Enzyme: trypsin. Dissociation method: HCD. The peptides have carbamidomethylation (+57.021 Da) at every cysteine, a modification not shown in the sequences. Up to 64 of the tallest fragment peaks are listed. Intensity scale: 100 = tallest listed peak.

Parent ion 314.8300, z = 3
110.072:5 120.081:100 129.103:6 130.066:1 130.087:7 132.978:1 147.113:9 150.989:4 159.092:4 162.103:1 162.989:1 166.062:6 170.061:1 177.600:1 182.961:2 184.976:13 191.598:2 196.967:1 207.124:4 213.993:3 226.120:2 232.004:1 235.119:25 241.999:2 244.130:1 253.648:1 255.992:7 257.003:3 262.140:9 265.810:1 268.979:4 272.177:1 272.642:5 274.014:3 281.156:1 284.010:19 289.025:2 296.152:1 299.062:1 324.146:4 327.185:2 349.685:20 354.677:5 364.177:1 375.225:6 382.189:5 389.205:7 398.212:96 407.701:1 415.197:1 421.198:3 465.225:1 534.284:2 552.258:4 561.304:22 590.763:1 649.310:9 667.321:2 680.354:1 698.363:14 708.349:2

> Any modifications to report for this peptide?
No modification to report.

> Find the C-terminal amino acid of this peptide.
That is lysine (K).

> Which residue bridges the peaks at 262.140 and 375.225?
The spacing comes out at 113.085. That corresponds to leucine or isoleucine (L/I), residue mass 113.084.

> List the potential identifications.
FPHWLDK 90%

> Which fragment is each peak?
{"immonium F": 120.08, "y6(2+)": 398.21, "PH internal": 235.12, "y4": 561.30, "y5(2+)": 349.69, "y5": 698.36, "y2": 262.14, "PHWLD internal": 649.31, "y1": 147.11, "y1-NH3": 130.09, "y6-H2O(2+)": 389.21, "y1-H2O": 129.10, "y3": 375.23, "immonium H": 110.07, "y4-NH3(2+)": 272.64, "b3": 382.19, "HW internal": 324.15, "immonium W": 159.09, "PH-CO internal": 207.12, "HWLD internal": 552.26, "PHW internal": 421.20, "b3(2+)": 191.60, "PHWL internal": 534.28, "y5-H2O": 680.35, "y6(3+)": 265.81, "y2-H2O": 244.13, "y4(2+)": 281.16, "HW-CO internal": 296.15, "b3-H2O": 364.18, "WLD internal": 415.20}